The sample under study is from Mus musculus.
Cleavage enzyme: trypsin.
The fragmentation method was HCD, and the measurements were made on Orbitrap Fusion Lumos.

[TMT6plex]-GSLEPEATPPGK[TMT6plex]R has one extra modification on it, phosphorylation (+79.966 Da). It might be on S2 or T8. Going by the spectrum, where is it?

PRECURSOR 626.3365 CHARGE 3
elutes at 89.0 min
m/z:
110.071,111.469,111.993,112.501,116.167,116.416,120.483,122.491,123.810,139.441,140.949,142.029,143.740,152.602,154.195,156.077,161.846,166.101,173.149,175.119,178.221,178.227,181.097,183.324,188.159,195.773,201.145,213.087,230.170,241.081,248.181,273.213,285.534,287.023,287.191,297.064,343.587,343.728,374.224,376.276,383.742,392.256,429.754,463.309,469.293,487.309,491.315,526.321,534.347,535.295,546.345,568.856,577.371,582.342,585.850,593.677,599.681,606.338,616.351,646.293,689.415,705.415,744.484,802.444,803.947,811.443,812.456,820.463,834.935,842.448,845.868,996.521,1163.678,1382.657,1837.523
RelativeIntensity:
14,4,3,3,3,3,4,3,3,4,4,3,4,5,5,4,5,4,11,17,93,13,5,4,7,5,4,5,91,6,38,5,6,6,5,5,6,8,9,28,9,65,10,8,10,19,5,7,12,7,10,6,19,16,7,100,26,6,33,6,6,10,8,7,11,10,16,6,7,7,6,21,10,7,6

It is on T8, making the peptide [TMT6plex]-GSLEPEAT[Phospho]PPGK[TMT6plex]R. For b2 at 374.224, b3 at 487.309 and b4 at 616.351, T8 gives a match and placement on S2 gives none.

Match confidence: 99%
What each peak is: precursor-H3PO4+++ 593.677, whole tag 230.170, y5++ 392.256, b4 616.351, b8-H3PO4 996.521, b3 487.309, y1 175.119, y9-H3PO4++ 582.342, y9-H3PO4 1163.678, b3-H2O 469.293, b2 374.224, y5-NH3++ 383.742, y4++ 343.728, b6 842.448, b1 287.191